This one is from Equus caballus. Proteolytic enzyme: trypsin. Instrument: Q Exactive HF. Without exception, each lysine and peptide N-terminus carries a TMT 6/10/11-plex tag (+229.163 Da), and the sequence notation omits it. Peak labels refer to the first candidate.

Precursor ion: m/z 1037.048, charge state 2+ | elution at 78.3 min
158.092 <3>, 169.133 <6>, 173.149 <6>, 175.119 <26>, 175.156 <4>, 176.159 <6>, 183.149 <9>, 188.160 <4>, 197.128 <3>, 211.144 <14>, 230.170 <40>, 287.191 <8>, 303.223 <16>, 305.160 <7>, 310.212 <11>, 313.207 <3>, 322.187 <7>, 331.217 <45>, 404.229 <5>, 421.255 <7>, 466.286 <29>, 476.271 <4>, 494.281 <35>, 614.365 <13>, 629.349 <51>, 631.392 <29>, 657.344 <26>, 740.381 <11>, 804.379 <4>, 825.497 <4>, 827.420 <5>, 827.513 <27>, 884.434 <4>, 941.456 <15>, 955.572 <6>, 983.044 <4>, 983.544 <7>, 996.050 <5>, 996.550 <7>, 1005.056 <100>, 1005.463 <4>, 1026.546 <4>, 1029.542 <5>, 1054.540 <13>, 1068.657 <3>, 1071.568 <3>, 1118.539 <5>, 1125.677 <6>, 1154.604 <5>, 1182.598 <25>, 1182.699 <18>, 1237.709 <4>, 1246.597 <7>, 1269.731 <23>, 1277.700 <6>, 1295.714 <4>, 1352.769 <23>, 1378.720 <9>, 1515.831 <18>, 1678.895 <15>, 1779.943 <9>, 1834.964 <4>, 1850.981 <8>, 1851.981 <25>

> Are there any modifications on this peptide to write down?
Yes. Reportable: oxidation on M4.

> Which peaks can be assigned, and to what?
175.119: y1, 322.187: y2, 421.255: y3, 631.392: y5, 827.513: y7, 955.572: y8, 1068.657: y9, 1125.677: y10, 1182.699: y11, 1269.731: y12, 331.217: b1, 494.281: b2, 657.344: b3, 804.379: b4, 1005.463: b7, 1118.539: b8, 1246.597: b9, 158.092: y1-NH3, 305.160: y2-NH3, 404.229: y3-NH3, 614.365: y5-NH3, 1352.769: y13-CH4SO, 1515.831: y14-CH4SO, 1678.895: y15-CH4SO, 476.271: b2-H2O, 740.381: b4-CH4SO, 884.434: b6-CH4SO, 941.456: b7-CH4SO, 1054.540: b8-CH4SO, 1182.598: b9-CH4SO, 1378.720: b11-CH4SO, 303.223: a1, 466.286: a2, 629.349: a3, 1005.056: precursor-CH4SO^2+, 169.133: internal-PV-CO, 183.149: internal-PI-CO, 197.128: internal-PV, 211.144: internal-PI, 310.212: internal-VPI, 230.170: cleaved tag

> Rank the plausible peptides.
TYYM[+15.9949]SGGLQPVPIVFR
How sure: 99%
Competing matches: n/a

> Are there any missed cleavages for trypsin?
No.